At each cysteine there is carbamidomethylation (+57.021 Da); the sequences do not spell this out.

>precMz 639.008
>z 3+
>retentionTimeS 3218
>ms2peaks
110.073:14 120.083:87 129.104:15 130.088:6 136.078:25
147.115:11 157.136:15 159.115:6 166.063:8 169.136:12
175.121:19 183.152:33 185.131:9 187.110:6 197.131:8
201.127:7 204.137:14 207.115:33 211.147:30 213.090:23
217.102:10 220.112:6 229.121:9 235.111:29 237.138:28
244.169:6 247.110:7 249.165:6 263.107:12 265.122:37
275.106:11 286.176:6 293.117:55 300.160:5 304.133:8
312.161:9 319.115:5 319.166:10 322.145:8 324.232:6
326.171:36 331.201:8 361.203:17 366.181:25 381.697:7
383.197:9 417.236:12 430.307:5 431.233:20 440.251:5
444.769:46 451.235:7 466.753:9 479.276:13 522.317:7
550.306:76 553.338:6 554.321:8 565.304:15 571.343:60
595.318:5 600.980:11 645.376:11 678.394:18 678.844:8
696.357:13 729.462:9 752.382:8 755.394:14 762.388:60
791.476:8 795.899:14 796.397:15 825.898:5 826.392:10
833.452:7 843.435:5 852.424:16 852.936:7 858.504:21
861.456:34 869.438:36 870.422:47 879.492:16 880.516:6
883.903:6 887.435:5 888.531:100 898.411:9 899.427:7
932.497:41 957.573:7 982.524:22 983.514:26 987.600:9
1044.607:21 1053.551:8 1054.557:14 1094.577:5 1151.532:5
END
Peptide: VHELAPDVAIDSN(-17.03)PLWR (likely, 75%); none of these (unlikely, 25%)
Observed mass: 1914.002 Da
Ions assigned:
175.121  y1
361.203  y2
571.343  y4
286.176  y4++
755.394  y6
870.422  y7
983.514  y8
237.138  b2
366.181  b3
550.306  b5
762.388  b7
381.697  b7++
861.456  b8
431.233  b8++
932.497  b9
466.753  b9++
554.321  y4-NH3
326.171  y5-NH3++
300.160  int. AID
312.161  int. PDV
383.197  int. APDV
451.235  int. HELA
110.073  imm(H)

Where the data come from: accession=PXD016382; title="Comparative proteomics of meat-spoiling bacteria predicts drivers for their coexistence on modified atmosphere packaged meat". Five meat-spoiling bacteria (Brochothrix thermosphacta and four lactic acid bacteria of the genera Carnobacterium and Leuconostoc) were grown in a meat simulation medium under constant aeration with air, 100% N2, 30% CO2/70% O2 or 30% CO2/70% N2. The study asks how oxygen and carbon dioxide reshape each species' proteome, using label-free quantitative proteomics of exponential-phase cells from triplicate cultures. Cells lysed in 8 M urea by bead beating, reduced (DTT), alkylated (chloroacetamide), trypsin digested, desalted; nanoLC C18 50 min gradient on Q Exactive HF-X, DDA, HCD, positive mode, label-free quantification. Conditions of this sample: material: bacterial cells; medium: meat simulation medium; time: exponential growth phase. Cleaved with trypsin. Fragment spectra were generated by HCD and measured on Q Exactive HF-X.